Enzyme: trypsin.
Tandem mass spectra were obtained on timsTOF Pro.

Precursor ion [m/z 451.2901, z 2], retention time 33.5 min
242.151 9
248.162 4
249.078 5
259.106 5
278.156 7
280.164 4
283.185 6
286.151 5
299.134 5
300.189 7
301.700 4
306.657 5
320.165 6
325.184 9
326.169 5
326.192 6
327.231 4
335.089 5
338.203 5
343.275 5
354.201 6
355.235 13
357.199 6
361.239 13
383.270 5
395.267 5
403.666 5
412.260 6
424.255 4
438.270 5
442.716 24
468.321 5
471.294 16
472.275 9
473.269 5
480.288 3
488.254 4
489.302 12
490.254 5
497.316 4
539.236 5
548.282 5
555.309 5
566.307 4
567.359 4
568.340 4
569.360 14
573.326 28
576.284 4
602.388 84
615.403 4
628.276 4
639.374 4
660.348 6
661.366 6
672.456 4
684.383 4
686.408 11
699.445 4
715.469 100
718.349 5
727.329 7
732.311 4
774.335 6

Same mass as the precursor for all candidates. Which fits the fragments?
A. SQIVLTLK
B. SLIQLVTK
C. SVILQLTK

C.

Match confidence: 99%
Matched peaks:
* 242.151 = int. LQ
* 248.162 = y2
* 300.189 = b3
* 301.700 = y5^2
* 355.235 = int. ILQ
* 361.239 = y3
* 395.267 = b4-18
* 471.294 = y4-18
* 472.275 = y4-17
* 489.302 = y4
* 602.388 = y5
* 715.469 = y6